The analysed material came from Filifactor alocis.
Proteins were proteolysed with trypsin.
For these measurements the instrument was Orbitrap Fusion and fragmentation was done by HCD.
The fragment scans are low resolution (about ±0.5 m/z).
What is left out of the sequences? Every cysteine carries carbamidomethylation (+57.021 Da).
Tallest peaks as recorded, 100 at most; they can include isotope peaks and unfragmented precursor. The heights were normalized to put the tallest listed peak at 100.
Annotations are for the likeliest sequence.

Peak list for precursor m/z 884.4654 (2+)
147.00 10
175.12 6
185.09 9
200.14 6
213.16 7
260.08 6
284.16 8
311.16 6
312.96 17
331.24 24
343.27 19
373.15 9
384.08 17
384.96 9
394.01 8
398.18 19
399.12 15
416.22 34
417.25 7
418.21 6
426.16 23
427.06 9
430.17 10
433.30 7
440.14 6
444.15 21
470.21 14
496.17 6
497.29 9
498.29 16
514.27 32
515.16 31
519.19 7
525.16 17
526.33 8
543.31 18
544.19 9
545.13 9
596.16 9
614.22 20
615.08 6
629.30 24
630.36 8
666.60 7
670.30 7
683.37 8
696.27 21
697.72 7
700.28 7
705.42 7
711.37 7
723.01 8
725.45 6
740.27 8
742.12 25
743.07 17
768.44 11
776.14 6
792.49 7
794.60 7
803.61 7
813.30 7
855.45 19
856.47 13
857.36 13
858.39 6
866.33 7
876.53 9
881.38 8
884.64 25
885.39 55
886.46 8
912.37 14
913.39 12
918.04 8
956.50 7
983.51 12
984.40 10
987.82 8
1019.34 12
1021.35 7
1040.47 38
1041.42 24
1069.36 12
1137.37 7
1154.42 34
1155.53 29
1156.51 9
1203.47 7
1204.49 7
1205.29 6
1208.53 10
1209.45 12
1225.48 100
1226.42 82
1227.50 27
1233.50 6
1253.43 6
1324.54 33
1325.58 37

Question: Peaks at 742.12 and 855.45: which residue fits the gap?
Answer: Peak-to-peak difference 113.33; matches leucine or isoleucine (L/I), residue mass 113.08.

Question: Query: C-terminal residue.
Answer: The residue is lysine (K).

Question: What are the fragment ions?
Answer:
1225.48: y12
1226.42: y12 iso1
1040.47: y10
416.22: a5
1154.42: y11
1324.54: y13
514.27: y5
1155.53: y11 iso1
742.12: y7
629.30: y6
331.24: b4
1041.42: y10 iso1
426.16: b5-H2O
444.15: b5
614.22: b7
343.27: y3
855.45: y8
543.31: b6
525.16: b6-H2O
312.96: b4-H2O
856.47: y8 iso1
983.51: y9
1208.53: y12-NH3
147.00: y1
497.29: y5-NH3
427.06: b5-H2O iso1
596.16: b7-H2O
630.36: y6 iso1
711.37: b8-NH3
700.28: a8
615.08: b7 iso1
440.14: y4-NH3
496.17: y5-H2O
725.45: y7-NH3

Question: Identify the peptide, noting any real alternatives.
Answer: AGSDLVANGQIIDGNPVK
Chance of being right: 99%

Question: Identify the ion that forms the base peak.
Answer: The peak at m/z 1225.48 belongs to y12, i.e. the last 12 residues (ANGQIIDGNPVK), charge 1+.

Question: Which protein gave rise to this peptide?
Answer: LPXTG-motif cell wall anchor domain protein (HMPREF0389_01336, D6GT98), residues 105 to 122.